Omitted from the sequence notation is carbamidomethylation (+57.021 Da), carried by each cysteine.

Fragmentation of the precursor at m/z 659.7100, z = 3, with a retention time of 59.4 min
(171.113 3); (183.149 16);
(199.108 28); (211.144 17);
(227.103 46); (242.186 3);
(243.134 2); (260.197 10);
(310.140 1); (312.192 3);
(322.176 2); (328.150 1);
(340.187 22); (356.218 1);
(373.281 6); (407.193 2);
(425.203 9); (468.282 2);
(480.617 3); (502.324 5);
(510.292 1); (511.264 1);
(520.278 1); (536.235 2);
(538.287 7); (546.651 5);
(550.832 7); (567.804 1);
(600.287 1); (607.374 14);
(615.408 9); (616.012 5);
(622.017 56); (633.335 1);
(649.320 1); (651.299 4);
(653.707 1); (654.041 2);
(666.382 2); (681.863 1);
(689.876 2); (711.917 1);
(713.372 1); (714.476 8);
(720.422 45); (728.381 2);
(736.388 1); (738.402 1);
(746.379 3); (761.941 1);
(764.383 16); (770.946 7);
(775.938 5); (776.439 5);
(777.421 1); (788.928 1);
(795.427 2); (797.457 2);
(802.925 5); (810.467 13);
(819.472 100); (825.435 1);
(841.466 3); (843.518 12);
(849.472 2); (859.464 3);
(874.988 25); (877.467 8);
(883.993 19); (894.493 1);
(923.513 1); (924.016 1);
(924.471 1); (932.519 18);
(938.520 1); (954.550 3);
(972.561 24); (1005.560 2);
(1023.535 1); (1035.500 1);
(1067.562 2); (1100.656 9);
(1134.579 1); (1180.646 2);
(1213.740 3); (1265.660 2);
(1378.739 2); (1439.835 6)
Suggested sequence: LPEPTPEIKEEVLEILK, probability 0.99
Modifications: none
Elemental formula: C91H153N19O29
Monoisotopic mass: 1976.1082 Da
Observed mass: 1976.108 Da
Annotation:
y2: 260.197
y3: 373.281
y4: 502.324
y5: 615.408
y6: 714.476
y7: 843.518
y8: 972.561
y9: 1100.656
y9^2: 550.832
y10: 1213.740
y10^2: 607.374
y12: 1439.835
y12^2: 720.422
y13^2: 770.946
y14^2: 819.472
y14^3: 546.651
y15^2: 883.993
y16^2: 932.519
y16^3: 622.017
b2: 211.144
b3: 340.187
b5: 538.287
b7: 764.383
b8: 877.467
b9: 1005.560
b10^2: 567.804
b12^2: 681.863
b13^2: 738.402
b14^2: 802.925
b15^2: 859.464
y2-H2O: 242.186
y8-H2O: 954.550
y13-H2O^2: 761.941
y14-H2O^2: 810.467
y15-H2O^2: 874.988
y16-H2O^2: 923.513
b3-H2O: 322.176
b5-H2O: 520.278
b7-H2O: 746.379
a2: 183.149
a3: 312.192
a5: 510.292
a7: 736.388
a8: 849.472
precursor-H2O^3: 653.707
precursor-NH3^3: 654.041
int PT-CO: 171.113
int PT: 199.108
int PE: 227.103
int EI: 243.134
int EPT-H2O: 310.140
int EPT: 328.150
int LEI: 356.218
int PEPT: 425.203
int PEIK: 468.282
int PEPTPE: 651.299
int PTPEIK: 666.382
y16-H2O^2 13C: 924.016

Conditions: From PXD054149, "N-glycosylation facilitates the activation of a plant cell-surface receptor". The origin of the sample is Arabidopsis thaliana. Experimental condition: material: seedlings, MIK2-HA gel band; genotype: 35S::MIK2-HA overexpression; time: 2 weeks; medium: 1/2 MS plates; extract: anti-HA immunoprecipitation, in-gel trypsin digest. Digest: trypsin. Note that the data were acquired on Orbitrap Fusion Lumos with HCD fragmentation.